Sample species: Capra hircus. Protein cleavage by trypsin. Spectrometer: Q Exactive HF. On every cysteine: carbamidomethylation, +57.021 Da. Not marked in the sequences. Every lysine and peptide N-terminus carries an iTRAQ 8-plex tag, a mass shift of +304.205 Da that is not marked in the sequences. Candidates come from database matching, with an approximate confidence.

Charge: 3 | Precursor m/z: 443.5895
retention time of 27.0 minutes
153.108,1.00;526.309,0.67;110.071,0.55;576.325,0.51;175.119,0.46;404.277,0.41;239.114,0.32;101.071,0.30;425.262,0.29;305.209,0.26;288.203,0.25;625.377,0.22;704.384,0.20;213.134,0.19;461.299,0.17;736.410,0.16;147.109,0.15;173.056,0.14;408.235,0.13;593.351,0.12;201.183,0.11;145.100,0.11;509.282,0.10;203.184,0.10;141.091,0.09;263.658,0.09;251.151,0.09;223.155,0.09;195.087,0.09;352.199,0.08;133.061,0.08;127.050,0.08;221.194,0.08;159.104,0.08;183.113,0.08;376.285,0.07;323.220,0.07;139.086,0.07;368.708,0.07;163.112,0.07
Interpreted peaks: 175.119 [y1 +R], 288.203 [y2 +I], 425.262 [y3 +H], 213.134 [y3^2], 526.309 [y4 +T], 263.658 [y4^2], 625.377 [y5 +V], 404.277 [b1 +V], 461.299 [b2 +G], 576.325 [b3 +D], 704.384 [b4 +Q], 408.235 [y3-17], 509.282 [y4-17], 736.410 [y6-17], 368.708 [y6-17^2], 376.285 [a1], 173.056 [internal GD], 223.155 [internal HI-28], 239.114 [internal TH], 251.151 [internal HI], 352.199 [internal THI], 101.071 [Q immonium], 110.071 [H immonium]
Best hit: VGDQVTHIR
Est. probability: 0.99
Other contenders: none
Modified residues: only the fixed ones
Elemental formula: C50[13C]7H97N18[15N]O17
Calculated mass: 1327.7515 Da
Precursor error: -3.6 ppm
Measured neutral mass: 1327.747 Da
Stretches of unproven order: none